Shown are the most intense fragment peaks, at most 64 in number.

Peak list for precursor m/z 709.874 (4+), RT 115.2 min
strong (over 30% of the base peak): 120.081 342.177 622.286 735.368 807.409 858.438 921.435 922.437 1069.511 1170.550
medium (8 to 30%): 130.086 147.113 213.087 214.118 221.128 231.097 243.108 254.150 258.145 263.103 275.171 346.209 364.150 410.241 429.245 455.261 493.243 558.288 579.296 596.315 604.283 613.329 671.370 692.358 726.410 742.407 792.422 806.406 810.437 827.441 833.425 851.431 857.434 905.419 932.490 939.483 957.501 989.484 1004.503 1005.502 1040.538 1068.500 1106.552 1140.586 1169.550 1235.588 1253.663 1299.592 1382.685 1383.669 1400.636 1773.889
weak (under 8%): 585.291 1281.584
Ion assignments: 130.086 = y1-NH3 | 147.113 = y1 | 833.425 = b9-H2O | 851.431 = b9 | 932.490 = b10-H2O | 1140.586 = y10 | 1253.663 = y11 | 1773.889 = y15
Best candidate: IAHNVASASVLDYLELADEHSIVELK
Probability correct: 60%
Close rivals: something unlisted, probability 40%
Precursor neutral mass: 2835.467 Da
Likely interfering peptide: VNQIGTLTETFDAIEM(ox)AQK (3+), giving 214.118 = b2 | 275.171 = y2 | 342.177 = b3 | 346.209 = y3 | 455.261 = b4 | 493.243 = y4 | 613.329 = b6 | 622.286 = y5 | 726.410 = b7 | 735.368 = y6 | 806.406 = y7 | 921.435 = y8 | 1068.500 = y9 | 1169.550 = y10

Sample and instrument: organism=Staphylococcus aureus. Protein cleavage by trypsin. Instrument | Orbitrap Fusion Lumos.